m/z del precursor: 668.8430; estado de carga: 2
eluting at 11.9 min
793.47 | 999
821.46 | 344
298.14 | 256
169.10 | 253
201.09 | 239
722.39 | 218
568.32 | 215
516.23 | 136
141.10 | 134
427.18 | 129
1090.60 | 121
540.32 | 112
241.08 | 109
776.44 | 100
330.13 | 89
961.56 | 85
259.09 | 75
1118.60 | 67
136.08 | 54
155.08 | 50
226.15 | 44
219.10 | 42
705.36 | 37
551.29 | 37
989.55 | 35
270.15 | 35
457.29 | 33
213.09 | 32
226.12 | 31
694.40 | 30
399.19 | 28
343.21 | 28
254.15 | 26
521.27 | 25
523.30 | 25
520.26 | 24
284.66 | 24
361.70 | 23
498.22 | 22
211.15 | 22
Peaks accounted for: y2-H2O 201.09, y2 219.10, PAE internal 298.14, y3-H2O 330.13, b3 343.21, b7 2+ 361.70, PAEE internal 427.18, y5-H2O 498.22, y5 516.23, a5 540.32, b5-NH3 551.29, b5 568.32, a7 694.40, b7-NH3 705.36, b7 722.39, a8 793.47, b8 821.46, a10 961.56, b10 989.55, a11 1090.60, b11 1118.60
Best candidate: RVSPQPGVPAEEA (prob. 99%)
PTMs: none | Elemental formula: C57H93N17O20 | Intensity explained: 74% | Bonds covered: 6 of 12 | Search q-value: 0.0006 | Observed mass: 1335.671 Da | Residues whose order the peaks leave open: R1-S3, P4-Q5, P6-G7, P9-A10, E12-A13

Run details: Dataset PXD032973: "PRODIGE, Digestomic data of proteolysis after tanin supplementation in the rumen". The origin of the sample is Medicago x varia. Enzyme: none (no digestion step).